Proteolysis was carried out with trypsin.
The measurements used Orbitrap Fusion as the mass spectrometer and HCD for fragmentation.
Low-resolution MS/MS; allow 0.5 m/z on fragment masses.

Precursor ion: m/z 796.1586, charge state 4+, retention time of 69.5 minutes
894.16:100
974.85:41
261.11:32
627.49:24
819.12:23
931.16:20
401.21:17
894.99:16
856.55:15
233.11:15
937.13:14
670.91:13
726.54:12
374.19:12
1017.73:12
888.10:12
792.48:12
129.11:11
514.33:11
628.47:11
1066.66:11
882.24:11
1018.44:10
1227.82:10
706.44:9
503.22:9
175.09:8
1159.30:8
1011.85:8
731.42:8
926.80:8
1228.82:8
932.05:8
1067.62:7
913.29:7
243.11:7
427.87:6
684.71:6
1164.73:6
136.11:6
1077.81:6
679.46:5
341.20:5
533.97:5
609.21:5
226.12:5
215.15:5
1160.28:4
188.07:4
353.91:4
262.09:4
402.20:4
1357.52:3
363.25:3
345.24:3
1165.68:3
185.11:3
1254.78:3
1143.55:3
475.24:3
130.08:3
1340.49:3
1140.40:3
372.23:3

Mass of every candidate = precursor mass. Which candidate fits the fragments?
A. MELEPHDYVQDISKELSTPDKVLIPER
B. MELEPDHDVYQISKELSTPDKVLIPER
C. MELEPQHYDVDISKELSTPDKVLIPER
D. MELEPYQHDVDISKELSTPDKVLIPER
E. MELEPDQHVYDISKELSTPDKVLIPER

MELEPQHYDVDISKELSTPDKVLIPER, candidate C. b and y ions matched to peaks: 29 for A, 29 for B, 32 for C, 30 for D and 28 for E.

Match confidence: confident, 99%
Labelled peaks:
894.16 → y23³⁺
974.85 → y25³⁺
261.11 → b2
627.49 → y5
819.12 → y21³⁺
401.21 → y3
856.55 → y15²⁺
233.11 → a2
937.13 → y24³⁺
726.54 → y6
374.19 → b3
1017.73 → y26³⁺
514.33 → y4
628.47 → y5 M+1
1066.66 → y9
1227.82 → y21²⁺
503.22 → b4
175.09 → y1
1159.30 → y20²⁺
1067.62 → y9 M+1
913.29 → y16²⁺
243.11 → b2-H2O
427.87 → y7²⁺
1164.73 → b20²⁺
136.11 → Imm-Y
1077.81 → y19²⁺
679.46 → b11²⁺
533.97 → y9²⁺
402.20 → y3 M+1
1357.52 → b11
1254.78 → y11
1143.55 → b9
475.24 → a4